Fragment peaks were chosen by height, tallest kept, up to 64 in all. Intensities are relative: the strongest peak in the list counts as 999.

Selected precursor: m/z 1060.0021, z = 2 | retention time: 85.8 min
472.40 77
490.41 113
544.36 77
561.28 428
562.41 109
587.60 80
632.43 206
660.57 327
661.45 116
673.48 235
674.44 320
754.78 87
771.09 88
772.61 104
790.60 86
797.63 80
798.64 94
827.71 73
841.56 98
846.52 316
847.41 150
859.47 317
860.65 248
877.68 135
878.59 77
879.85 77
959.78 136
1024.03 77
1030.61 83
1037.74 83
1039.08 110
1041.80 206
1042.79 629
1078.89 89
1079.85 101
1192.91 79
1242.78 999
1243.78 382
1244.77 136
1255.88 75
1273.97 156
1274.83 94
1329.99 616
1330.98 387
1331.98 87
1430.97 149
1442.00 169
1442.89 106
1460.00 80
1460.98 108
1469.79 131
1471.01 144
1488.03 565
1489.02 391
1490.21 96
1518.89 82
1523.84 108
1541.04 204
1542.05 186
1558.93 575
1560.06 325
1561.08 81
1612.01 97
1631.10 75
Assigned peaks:
ion	m/z
y5	490.41
y7 +VA	660.57
y8 +W	846.52
y9 +L	959.78
y12 +PAD	1242.78
y13 +S	1329.99
y14 +T	1430.97
y15 +G	1488.03
y16 +A	1558.93
b6	632.43
b8 +GT	790.60
b9 +S	877.68
b13	1273.97
b14 +W	1460.00
y5-H2O	472.40
y15-H2O	1469.79
y17-H2O++	827.71
b8-H2O	772.61
b9-H2O	859.47
b13-H2O	1255.88
b16-H2O	1612.01
y6 or b5	561.28
b15-H2O or y16-H2O	1541.04
y8 13C	847.41
b9 13C	878.59
y12 13C	1243.78
b13 13C	1274.83
y13 13C	1330.98
y15 13C	1489.02
y16 13C	1560.06
Top hit: AFNDIAGTSPADLWVAGDNGK (prob. 99%)
Modifications: none; Calculated mass: 2118.0018 Da; Matched intensity: 63%; From protein: Lipoprotein (MXAN_6658, Q1CXU8); Protein positions: 661-681; Taxon: Myxococcus xanthus; Order not shown by the fragments: A1-I5, P10-D12, V15-A16, G17-K21

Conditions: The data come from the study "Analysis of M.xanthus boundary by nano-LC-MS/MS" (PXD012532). Sampled organism(s): Myxococcus xanthus DK 1622. Sample details: strain: DK1622; material: colony cells from interaction zone; medium: CTT agar (1.5%); pairing: wild type with wild type (non-boundary); genotype: wild type. The protease used was trypsin. Instrument: LTQ Orbitrap Velos, CID. Fragment m/z values are accurate only to about 0.5.